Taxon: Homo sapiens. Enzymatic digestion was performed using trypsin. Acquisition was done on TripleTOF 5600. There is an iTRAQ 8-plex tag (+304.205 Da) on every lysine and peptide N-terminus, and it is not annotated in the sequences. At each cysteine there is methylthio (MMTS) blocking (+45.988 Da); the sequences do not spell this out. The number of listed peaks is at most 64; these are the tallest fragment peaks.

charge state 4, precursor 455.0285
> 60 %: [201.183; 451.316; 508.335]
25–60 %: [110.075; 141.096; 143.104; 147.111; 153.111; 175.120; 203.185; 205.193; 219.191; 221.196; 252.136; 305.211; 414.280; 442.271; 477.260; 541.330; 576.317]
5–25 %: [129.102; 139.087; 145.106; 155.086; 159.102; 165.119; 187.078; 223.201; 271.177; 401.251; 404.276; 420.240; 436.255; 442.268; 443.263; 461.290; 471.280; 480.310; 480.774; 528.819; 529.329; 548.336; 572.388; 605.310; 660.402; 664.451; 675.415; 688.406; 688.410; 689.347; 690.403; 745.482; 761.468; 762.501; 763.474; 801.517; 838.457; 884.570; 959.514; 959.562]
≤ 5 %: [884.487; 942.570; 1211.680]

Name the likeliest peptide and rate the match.
#1 HVFLTGPPGVGK, 0.99

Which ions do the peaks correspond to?
int. GPP: 252.14
b2 2+: 271.18
cleaved tag: 305.21
b4 2+: 401.25
a1: 414.28
b1: 442.27
y1: 451.32
b6-H2O 2+: 471.28
y2: 508.34
b7 2+: 528.82
b2: 541.33
a3: 660.40
b3: 688.41
y5: 761.47
b6: 959.56

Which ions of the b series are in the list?
b1, b2, b3, b4, b6 and b7.